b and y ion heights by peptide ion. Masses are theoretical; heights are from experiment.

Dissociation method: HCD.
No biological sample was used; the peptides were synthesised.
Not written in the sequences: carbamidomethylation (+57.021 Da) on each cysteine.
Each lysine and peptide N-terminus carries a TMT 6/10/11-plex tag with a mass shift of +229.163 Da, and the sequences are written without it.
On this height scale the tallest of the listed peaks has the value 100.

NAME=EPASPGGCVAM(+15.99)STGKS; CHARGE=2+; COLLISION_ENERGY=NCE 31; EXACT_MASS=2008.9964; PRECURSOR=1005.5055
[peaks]
[359.213, 100%] <b1>
[456.266, 3%] <b2>
[463.308, 5%] <y2>
[520.329, 11%] <y3>
[527.303, 22%] <b3>
[614.335, 58%] <b4>
[621.377, 7%] <y4>
[698.842, 25%] <y12(2+)>
[708.409, 29%] <y5>
[742.358, 11%] <y13(2+)>
[768.409, 3%] <b6>
[825.430, 3%] <b7>
[826.403, 54%] <y15(2+)>
[855.444, 9%] <y6>
[926.481, 9%] <y7>
[952.984, 24%] <b15(2+)>
[985.461, 4%] <b8>
[1025.550, 3%] <y8>
[1084.529, 5%] <b9>
[1155.567, 5%] <b10>
[1185.581, 3%] <y9>
[1242.602, 3%] <y10>
[1302.602, 2%] <b11>
[1389.634, 2%] <b12>
[1396.676, 13%] <y12>
[1483.708, 3%] <y13>
[1651.798, 7%] <y15>

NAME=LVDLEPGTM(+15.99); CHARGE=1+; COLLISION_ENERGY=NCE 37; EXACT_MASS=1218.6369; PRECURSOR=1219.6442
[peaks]
[166.053, 2%] <y1>
[267.101, 2%] <y2>
[324.122, 1%] <y3>
[343.254, 24%] <b1>
[421.175, 7%] <y4>
[442.323, 13%] <b2>
[557.350, 100%] <b3>
[670.434, 27%] <b4>
[799.476, 34%] <b5>
[896.529, 1%] <b6>
[953.551, 1%] <b7>

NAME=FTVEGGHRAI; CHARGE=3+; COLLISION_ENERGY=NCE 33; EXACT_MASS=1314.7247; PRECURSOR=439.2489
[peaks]
[132.102, 2%] <y1>
[248.653, 14%] <y4(2+)>
[277.164, 8%] <y5(2+)>
[305.675, 19%] <y6(2+)>
[359.240, 9%] <y3>
[370.196, 4%] <y7(2+)>
[377.239, 26%] <b1>
[478.286, 100%] <b2>
[496.299, 9%] <y4>
[553.320, 11%] <y5>
[557.304, 2%] <b8(2+)>
[577.355, 52%] <b3>
[610.342, 63%] <y6>
[706.397, 10%] <b4>
[739.385, 38%] <y7>
[763.419, 3%] <b5>
[820.440, 3%] <b6>
[838.453, 2%] <y8>

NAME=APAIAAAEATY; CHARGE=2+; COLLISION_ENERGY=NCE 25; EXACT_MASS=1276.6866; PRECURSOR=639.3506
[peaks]
[182.081, 46%] <y1>
[283.129, 100%] <y2>
[301.207, 15%] <b1>
[354.166, 12%] <y3>
[469.297, 8%] <b3>
[483.209, 4%] <y4>
[554.246, 4%] <y5>
[582.381, 50%] <b4>
[653.418, 85%] <b5>
[724.456, 100%] <b6>
[795.493, 69%] <b7>
[924.535, 62%] <b8>
[995.572, 46%] <b9>

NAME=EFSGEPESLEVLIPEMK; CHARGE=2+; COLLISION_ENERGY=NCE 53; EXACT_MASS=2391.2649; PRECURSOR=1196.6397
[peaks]
[359.213, 100%] <b1>
[376.276, 15%] <y1>
[506.281, 31%] <b2>
[507.316, 9%] <y2>
[593.313, 29%] <b3>
[636.359, 3%] <y3>
[650.335, 28%] <b4>
[733.412, 8%] <y4>
[779.377, 44%] <b5>
[876.430, 3%] <b6>
[1005.473, 7%] <b7>
[1092.505, 3%] <b8>
[1205.589, 1%] <b9>

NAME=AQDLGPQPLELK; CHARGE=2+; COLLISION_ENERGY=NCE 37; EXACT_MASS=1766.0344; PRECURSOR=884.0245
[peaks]
[301.207, 22%] <b1>
[376.276, 34%] <y1>
[429.266, 16%] <b2>
[489.360, 30%] <y2>
[544.293, 100%] <b3>
[618.402, 17%] <y3>
[657.377, 27%] <b4>
[714.398, 29%] <b5>
[731.486, 3%] <y4>
[811.451, 3%] <b6>
[828.539, 48%] <y5>
[939.510, 25%] <b7>
[956.598, 2%] <y6>
[1036.562, 1%] <b8>
[1053.651, 10%] <y7>
[1110.672, 14%] <y8>
[1149.646, 4%] <b9>
[1223.756, 8%] <y9>
[1278.689, 6%] <b10>
[1338.783, 2%] <y10>
[1391.773, 2%] <b11>
[1466.842, 1%] <y11>

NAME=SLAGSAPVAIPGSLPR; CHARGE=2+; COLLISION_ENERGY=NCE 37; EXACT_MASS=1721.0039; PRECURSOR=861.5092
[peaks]
[175.119, 15%] <y1>
[272.172, 37%] <y2>
[317.202, 90%] <b1>
[385.256, 8%] <y3>
[430.286, 70%] <b2>
[472.288, 5%] <y4>
[501.323, 51%] <b3>
[529.309, 5%] <y5>
[558.345, 37%] <b4>
[626.362, 86%] <y6>
[645.377, 77%] <b5>
[716.414, 100%] <b6>
[739.446, 15%] <y7>
[810.483, 18%] <y8>
[813.467, 7%] <b7>
[909.552, 6%] <y9>
[912.535, 28%] <b8>
[983.572, 60%] <b9>
[1006.604, 83%] <y10>
[1077.641, 26%] <y11>
[1096.656, 32%] <b10>
[1164.674, 17%] <y12>
[1221.695, 46%] <y13>
[1292.732, 45%] <y14>
[1337.763, 2%] <b13>
[1405.816, 23%] <y15>
[1450.847, 1%] <b14>

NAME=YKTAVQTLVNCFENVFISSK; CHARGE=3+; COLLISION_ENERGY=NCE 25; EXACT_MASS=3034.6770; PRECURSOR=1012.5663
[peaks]
[376.276, 13%] <y1>
[461.792, 1%] <b4(2+)>
[463.308, 13%] <y2>
[511.326, 1%] <b5(2+)>
[550.340, 40%] <y3>
[575.355, 6%] <b6(2+)>
[625.879, 14%] <b7(2+)>
[663.424, 25%] <y4>
[682.421, 33%] <b8(2+)>
[730.376, 2%] <y10(2+)>
[731.955, 54%] <b9(2+)>
[787.398, 4%] <y11(2+)>
[788.977, 21%] <b10(2+)>
[810.492, 72%] <y5>
[868.992, 25%] <b11(2+)>
[909.561, 11%] <y6>
[942.526, 13%] <b12(2+)>
[943.998, 2%] <y14(2+)>
[1008.027, 5%] <y15(2+)>
[1021.645, 2%] <b5>
[1023.604, 19%] <y7>
[1064.069, 34%] <b14(2+)>
[1113.603, 100%] <b15(2+)>
[1149.703, 3%] <b6>
[1152.646, 15%] <y8>
[1187.137, 33%] <b16(2+)>
[1243.680, 34%] <b17(2+)>
[1250.751, 4%] <b7>
[1287.196, 14%] <b18(2+)>
[1299.715, 13%] <y9>
[1330.712, 4%] <b19(2+)>
[1363.835, 5%] <b8>
[1459.745, 9%] <y10>
[1462.903, 9%] <b9>
[1573.788, 16%] <y11>
[1576.946, 3%] <b10>
[1672.857, 5%] <y12>

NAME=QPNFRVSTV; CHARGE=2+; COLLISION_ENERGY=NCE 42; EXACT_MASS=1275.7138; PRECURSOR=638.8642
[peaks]
[118.086, 3%] <y1>
[219.134, 11%] <y2>
[306.166, 2%] <y3>
[358.229, 100%] <b1>
[436.751, 19%] <b5(2+)>
[455.282, 2%] <b2>
[486.285, 2%] <b6(2+)>
[529.801, 3%] <b7(2+)>
[561.336, 4%] <y5>
[569.324, 37%] <b3>
[580.325, 5%] <b8(2+)>
[708.404, 4%] <y6>
[716.393, 12%] <b4>
[822.447, 2%] <y7>
[919.500, 40%] <y8>

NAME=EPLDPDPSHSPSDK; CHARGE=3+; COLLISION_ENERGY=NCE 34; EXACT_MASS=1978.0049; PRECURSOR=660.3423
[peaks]
[338.197, 4%] <y4(2+)>
[359.213, 31%] <b1>
[376.276, 22%] <y1>
[381.713, 3%] <y5(2+)>
[450.243, 20%] <y6(2+)>
[456.266, 2%] <b2>
[491.303, 4%] <y2>
[493.759, 4%] <y7(2+)>
[542.285, 56%] <y8(2+)>
[569.350, 5%] <b3>
[578.335, 7%] <y3>
[599.799, 3%] <y9(2+)>
[609.304, 9%] <b9(2+)>
[648.325, 44%] <y10(2+)>
[652.820, 16%] <b10(2+)>
[675.387, 89%] <y4>
[684.377, 100%] <b4>
[762.419, 34%] <y5>
[810.907, 3%] <y13(2+)>
[896.456, 37%] <b6>
[899.478, 3%] <y6>
[986.510, 2%] <y7>
[1080.541, 8%] <b8>
[1083.563, 1%] <y8>

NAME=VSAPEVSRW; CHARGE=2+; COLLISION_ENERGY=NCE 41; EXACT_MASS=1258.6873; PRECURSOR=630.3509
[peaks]
[205.097, 10%] <y1>
[329.239, 51%] <b1>
[416.271, 54%] <b2>
[448.230, 8%] <y3>
[466.235, 5%] <y8(2+)>
[487.308, 100%] <b3>
[528.306, 16%] <b8(2+)>
[547.299, 25%] <y4>
[584.361, 6%] <b4>
[676.341, 2%] <y5>
[713.403, 81%] <b5>
[773.394, 17%] <y6>
[812.472, 13%] <b6>
[844.431, 16%] <y7>
[899.504, 9%] <b7>
[931.463, 26%] <y8>

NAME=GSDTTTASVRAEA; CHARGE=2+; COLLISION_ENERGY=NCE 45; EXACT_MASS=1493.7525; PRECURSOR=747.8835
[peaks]
[219.098, 2%] <y2>
[287.192, 20%] <b1>
[374.224, 15%] <b2>
[446.236, 13%] <y4>
[489.251, 100%] <b3>
[545.304, 8%] <y5>
[590.298, 31%] <b4>
[603.320, 9%] <b10(2+)>
[632.336, 10%] <y6>
[691.346, 33%] <b5>
[703.373, 15%] <y7>
[792.394, 31%] <b6>
[804.421, 9%] <y8>
[863.431, 25%] <b7>
[905.469, 8%] <y9>
[950.463, 23%] <b8>
[1006.516, 40%] <y10>
[1049.531, 6%] <b9>